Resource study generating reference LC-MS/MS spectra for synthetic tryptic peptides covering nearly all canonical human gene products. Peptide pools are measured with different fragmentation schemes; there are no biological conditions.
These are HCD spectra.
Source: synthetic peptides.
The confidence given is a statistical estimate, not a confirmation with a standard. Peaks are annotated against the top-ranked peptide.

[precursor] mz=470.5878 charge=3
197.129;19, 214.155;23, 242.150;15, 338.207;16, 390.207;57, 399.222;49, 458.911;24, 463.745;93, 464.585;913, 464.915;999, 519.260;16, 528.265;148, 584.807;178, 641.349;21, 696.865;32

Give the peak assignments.
399.222: y6++ | 463.745: y7++ | 528.265: y8++ | 584.807: y9++ | 390.207: y9+++ | 641.349: y10++ | 242.150: b2 | 519.260: y8-H2O++ | 338.207: b3-NH3 | 214.155: a2 | 464.585: prec-H2O+++ | 464.915: prec-NH3+++

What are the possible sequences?
QLLEESRELHR
P(correct): 0.99